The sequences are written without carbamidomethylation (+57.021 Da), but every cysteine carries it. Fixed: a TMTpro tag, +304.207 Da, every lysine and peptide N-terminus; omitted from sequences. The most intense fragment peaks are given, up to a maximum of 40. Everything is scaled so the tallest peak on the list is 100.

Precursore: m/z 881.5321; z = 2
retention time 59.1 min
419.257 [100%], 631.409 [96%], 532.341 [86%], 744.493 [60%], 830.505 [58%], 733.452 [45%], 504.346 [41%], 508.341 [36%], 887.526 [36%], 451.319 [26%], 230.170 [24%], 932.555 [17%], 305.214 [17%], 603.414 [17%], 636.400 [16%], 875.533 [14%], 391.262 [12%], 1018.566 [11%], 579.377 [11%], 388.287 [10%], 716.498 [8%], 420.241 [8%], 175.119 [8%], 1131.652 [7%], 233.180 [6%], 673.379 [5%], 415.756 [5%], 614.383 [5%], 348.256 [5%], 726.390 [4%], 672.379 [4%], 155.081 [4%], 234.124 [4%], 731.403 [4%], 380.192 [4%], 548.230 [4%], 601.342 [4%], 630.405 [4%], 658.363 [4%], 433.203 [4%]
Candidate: NIVLMGPPGAGK (confidence 99%)
PTMs: only the fixed ones | Chemical formula: C67[13C]14H138N16[15N]4O20S | Calculated mass: 1761.0468 Da | Mass error: +1.6 ppm | Cleavages seen: 11 of 11 | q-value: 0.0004 | From protein: Threonine synthase-like 1 (Thnsl1, E9PTK4) | Position in protein: 57-68 | Residues the ladder does not order: none
Matched peaks: b1 = 419.257, b3 = 631.409, b2 = 532.341, b4 = 744.493, y6 = 830.505, y5 = 733.452, a2 = 504.346, y2 = 508.341, y7 = 887.526, y1 = 451.319, b6 = 932.555, cleaved tag = 305.214, a3 = 603.414, y4 = 636.400, b5 = 875.533, a1 = 391.262, y8 = 1018.566, y3 = 579.377, a4 = 716.498, y9 = 1131.652, y6 2+ = 415.756, b3-NH3 = 614.383, internal GP = 155.081, internal PPGAG = 380.192

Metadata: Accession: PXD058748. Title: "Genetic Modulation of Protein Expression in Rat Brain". Sample source (organism): Rattus norvegicus. Experimental condition: material: whole brain. enzyme=trypsin. How were the spectra acquired? On Orbitrap Fusion, using HCD.